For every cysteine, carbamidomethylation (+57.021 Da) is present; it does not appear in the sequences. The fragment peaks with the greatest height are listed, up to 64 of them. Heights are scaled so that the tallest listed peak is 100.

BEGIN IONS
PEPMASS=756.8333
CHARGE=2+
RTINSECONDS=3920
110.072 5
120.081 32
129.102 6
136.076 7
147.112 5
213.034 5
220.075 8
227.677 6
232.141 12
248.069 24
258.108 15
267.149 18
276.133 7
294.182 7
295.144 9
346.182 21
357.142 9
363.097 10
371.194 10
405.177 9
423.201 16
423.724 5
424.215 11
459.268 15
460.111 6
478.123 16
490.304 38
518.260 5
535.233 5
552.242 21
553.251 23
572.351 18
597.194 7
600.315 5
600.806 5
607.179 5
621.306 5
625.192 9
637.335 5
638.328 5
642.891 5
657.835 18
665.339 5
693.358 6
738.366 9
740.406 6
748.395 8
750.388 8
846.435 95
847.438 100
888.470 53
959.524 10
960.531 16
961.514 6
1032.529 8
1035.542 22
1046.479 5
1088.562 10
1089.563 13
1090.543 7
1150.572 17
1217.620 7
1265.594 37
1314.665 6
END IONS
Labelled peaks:
- 232.141: y2 +GR
- 346.182: y3 +N
- 459.268: y4 +L
- 572.351: y5 +L
- 888.470: y8 +MGQ
- 1035.542: y9 +F
- 1150.572: y10 +D
- 1265.594: y11 +D
- 248.069: b2 +SC
- 363.097: b3 +D
- 478.123: b4 +D
- 625.192: b5 +F
- 740.406: y7-NH3
- 460.111: b4-H2O
- 607.179: b5-H2O
- 220.075: a2
- 597.194: a5
- 120.081: immonium F
Assignment: SCDDFMGQLLNGR
Confidence: very high
Monoisotopic mass: 1511.6497 Da; Error: +1.6 ppm; Intensity explained: 34%; Bonds covered: 8 of 12; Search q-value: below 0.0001; Taxon: Homo sapiens; Order not fixed by the main ion series: S1-C2, M6-Q8, G12-R13
Likely co-fragmented peptide: FFQELPGSDPVFK (2+), giving y1 147.112, y2 294.182, b2 295.144, b3 423.201, y4 490.304, b4 552.242, y8 846.435, y9 959.524, y10 1088.562

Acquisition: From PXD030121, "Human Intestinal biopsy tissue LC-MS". Sample from Homo sapiens. Experimental condition: material: colon biopsy tissue; clinical group: severe ulcerative colitis; treatment: none (no infliximab history). Protein digestion was performed with trypsin. Acquisition: HCD on Orbitrap Exploris 480.